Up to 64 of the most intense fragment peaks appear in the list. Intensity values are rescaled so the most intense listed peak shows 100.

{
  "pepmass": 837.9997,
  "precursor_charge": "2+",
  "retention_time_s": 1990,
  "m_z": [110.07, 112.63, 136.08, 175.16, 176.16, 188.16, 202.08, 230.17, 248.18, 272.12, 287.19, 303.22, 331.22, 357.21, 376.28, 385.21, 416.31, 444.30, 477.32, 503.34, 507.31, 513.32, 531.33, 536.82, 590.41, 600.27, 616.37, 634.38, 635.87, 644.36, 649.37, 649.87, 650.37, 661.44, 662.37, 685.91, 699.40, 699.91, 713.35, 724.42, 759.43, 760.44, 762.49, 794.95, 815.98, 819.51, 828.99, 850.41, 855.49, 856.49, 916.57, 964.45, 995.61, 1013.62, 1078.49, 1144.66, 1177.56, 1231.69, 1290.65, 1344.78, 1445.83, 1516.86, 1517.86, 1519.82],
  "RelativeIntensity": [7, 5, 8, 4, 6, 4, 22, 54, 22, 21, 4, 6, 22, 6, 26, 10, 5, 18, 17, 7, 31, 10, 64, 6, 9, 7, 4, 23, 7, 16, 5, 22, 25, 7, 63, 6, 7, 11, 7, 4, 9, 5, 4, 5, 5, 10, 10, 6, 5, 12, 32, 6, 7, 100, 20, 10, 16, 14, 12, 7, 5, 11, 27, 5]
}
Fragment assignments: 376.28 -> y1+ | 477.32 -> y2+ | 590.41 -> y3+ | 661.44 -> y4+ | 762.49 -> y5+ | 819.51 -> y6+ | 916.57 -> y7+ | 1013.62 -> y8+ | 507.31 -> y8++ | 1144.66 -> y9+ | 1231.69 -> y10+ | 1344.78 -> y11+ | 331.22 -> b1+ | 444.30 -> b2+ | 531.33 -> b3+ | 662.37 -> b4+ | 759.43 -> b5+ | 995.61 -> y8-H2O+ | 513.32 -> b3-H2O+ | 644.36 -> b4-H2O+ | 303.22 -> a1+ | 416.31 -> a2+ | 503.34 -> a3+ | 634.38 -> a4+ | 828.99 -> prec-H2O++ | 230.17 -> intact tag
Plausible peptides:
1) [TMT6plex]-TLSMPPGTALTK[TMT6plex] 99%
Explained intensity: 61%; Backbone bonds with an ion: 11 of 11; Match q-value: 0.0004; From protein: Efflux RND transporter permease subunit (EU348_18560, A0A411DRR7); Residues: 576-587; Precursor neutral mass: 1673.985 Da; Cleavage: one end was not made by the enzyme; Order not fixed by the main ion series: none

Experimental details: The material is from Chryseobacterium sp. P567. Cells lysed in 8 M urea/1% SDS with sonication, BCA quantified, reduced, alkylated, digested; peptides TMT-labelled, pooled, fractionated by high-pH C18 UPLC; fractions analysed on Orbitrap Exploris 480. Proteins were subjected to digestion with trypsin. Run on Orbitrap Exploris 480, fragmented with HCD.